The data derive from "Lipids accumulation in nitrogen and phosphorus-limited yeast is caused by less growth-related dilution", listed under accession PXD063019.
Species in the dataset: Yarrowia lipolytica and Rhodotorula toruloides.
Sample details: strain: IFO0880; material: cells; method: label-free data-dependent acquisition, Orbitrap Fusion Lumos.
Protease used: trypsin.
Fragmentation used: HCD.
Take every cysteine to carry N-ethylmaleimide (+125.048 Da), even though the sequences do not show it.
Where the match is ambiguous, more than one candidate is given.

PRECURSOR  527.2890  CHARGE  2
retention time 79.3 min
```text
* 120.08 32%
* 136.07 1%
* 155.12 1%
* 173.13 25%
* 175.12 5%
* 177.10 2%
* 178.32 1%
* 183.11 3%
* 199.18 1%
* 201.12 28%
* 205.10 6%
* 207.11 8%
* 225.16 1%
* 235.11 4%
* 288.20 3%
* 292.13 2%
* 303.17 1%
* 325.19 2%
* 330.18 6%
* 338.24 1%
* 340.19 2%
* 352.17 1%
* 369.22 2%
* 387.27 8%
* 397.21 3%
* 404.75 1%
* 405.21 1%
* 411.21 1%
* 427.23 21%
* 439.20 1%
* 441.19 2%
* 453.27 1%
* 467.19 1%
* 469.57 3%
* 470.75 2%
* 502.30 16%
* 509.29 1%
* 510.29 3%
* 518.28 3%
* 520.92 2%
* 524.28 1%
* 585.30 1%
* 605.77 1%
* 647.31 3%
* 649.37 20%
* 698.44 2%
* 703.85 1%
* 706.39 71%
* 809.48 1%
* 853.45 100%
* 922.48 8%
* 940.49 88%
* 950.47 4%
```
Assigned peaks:
175.12,y1
288.20,y2
387.27,y3
502.30,y4
649.37,y5
325.19,y5(2+)
706.39,y6
853.45,y7
427.23,y7(2+)
940.49,y8
470.75,y8(2+)
201.12,b2
405.21,b4
922.48,y8-H2O
183.11,b2-H2O
330.18,b3-H2O
173.13,a2
518.28,parent-H2O(2+)
177.10,int. FG-CO
205.10,int. FG
207.11,int. SF-CO
235.11,int. SF
292.13,int. SFG
352.17,int. FGF
439.20,int. SFGF
467.19,int. FGFD
120.08,immonium F
Leading candidate: ISFGFDVLR
Confidence: 99%
Matched intensity: 91%
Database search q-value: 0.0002
Precursor neutral mass: 1052.563 Da
Residues the ladder does not order: none